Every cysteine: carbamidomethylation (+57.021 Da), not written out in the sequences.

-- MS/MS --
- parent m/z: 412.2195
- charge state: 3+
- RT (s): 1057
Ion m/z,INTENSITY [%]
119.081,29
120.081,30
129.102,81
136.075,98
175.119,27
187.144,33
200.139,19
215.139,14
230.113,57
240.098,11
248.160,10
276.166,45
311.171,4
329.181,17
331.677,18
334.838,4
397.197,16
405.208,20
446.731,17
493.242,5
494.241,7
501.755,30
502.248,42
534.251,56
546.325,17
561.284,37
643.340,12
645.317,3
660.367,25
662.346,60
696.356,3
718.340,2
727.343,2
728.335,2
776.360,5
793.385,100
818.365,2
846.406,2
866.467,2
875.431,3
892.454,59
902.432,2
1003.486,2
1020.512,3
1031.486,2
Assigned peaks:
175.119	y1
187.144	a2
215.139	b2
230.113	int TQ
276.166	y2
311.171	int TQV-H2O
329.181	int TQV
331.677	y5++
397.197	y6++
405.208	y3
446.731	y7++
501.755	y8-H2O++
502.248	y8-NH3++
534.251	y4
561.284	y9++
645.317	y5-NH3
662.346	y5
776.360	y6-NH3
793.385	y6
875.431	y7-NH3
892.454	y7
1003.486	y8-NH3
1020.512	y8
Sequences that fit:
  LTQVMKEETR	99%
Mods: none; Molecular formula: C51H91N15O18S; Error: -1.7 ppm; Explained intensity: 64%; Bond coverage: 9 of 9; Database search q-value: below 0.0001; Protein: RAD50-interacting protein 1 (RINT1, Q6NUQ1); Protein positions: 520-529; Taxon: Homo sapiens; Precursor neutral mass: 1233.637 Da; Residues whose order the peaks leave open: none

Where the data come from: Taxonomy: Homo sapiens. Digestion: trypsin. Fragmented by HCD.